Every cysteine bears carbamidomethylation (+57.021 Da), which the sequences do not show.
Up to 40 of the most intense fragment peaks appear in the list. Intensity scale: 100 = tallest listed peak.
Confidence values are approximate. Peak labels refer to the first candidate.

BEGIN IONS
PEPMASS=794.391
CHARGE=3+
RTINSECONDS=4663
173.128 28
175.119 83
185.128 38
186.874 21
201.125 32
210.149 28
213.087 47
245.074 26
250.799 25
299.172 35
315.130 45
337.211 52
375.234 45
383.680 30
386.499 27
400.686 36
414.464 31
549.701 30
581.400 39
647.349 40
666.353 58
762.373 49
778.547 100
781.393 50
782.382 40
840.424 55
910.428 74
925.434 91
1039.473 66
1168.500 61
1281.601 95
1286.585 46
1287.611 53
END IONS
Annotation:
m/z 175.119: y1+
m/z 375.234: y3+
m/z 666.353: y5+
m/z 781.393: y6+
m/z 910.428: y7+
m/z 1039.473: y8+
m/z 1168.500: y9+
m/z 1281.601: y10+
m/z 185.128: b2+
m/z 299.172: b3+
m/z 840.424: b8+
m/z 762.373: y12-H2O++
m/z 173.128: int. SL-CO
m/z 201.125: int. SL
m/z 315.130: int. NEA
Interpretation: AINEALNNLFIEEEDYQSLR
Est. probability: 99%
Also possible: none in contention
PTMs: none; Formula: C104H161N27O37; Monoisotopic mass: 2380.1547 Da; Matched intensity: 52%; Protein: Clathrin heavy chain (RRG08_045478, A0AAE1DWX8); Taxon: Elysia crispata; Residues the ladder does not order: A1-I2, E4-N8, L9-F10, Y16-Q17, S18-L19

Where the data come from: The origin of the sample is Elysia crispata. Mucus extracted in Tris/urea/SDS buffer, reduced, alkylated, acetone-precipitated; SDS-PAGE, in-gel trypsin digestion; nanoLC (EASY-Spray C18, 120 min gradient) on Q Exactive Orbitrap MS/MS. Sample details: material: mucus; time: adult. Protein digestion was performed with trypsin. MS/MS on Q Exactive, fragmentation by HCD.